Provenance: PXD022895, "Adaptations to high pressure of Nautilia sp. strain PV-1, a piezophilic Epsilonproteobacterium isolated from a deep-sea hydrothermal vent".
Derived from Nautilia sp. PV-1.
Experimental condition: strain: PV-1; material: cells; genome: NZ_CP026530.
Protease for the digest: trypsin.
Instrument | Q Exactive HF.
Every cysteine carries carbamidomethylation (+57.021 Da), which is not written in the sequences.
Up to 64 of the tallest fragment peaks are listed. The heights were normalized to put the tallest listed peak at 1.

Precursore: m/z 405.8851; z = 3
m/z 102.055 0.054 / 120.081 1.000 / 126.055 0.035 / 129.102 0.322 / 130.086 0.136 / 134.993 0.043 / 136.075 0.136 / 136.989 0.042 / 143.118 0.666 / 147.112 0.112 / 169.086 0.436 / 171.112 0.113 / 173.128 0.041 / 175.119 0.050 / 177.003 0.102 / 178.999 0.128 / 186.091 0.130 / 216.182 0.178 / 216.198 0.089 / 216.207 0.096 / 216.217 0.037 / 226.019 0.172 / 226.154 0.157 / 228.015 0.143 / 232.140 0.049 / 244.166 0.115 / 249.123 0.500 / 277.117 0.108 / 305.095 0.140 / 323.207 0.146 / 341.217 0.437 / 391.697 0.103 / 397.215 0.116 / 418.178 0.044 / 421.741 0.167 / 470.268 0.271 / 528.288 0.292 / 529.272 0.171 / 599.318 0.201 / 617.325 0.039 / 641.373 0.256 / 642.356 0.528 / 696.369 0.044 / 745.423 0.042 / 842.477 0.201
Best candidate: FEPPKFEPPK 0.99
Monoisotopic mass: 1214.6336 Da
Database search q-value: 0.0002
From protein: Spfh domain protein (NAMH_1558, B9L6F9)
Measured neutral mass: 1214.633 Da
Stretches of unproven order: F1-E2, F6-E7
Marked peaks: Imm-E = 102.055 | Imm-F = 120.081 | y1-H2O = 129.102 | y1-NH3 = 130.086 | y1 = 147.112 | y3^2+ = 171.112 | y2-H2O = 226.154 | y2 = 244.166 | a2 = 249.123 | b2 = 277.117 | y3-H2O = 323.207 | y3 = 341.217 | y7^2+ = 421.741 | b5 = 599.318 | y5 = 617.325 | PPKFEP internal = 696.369 | y6 = 745.423 | y7 = 842.477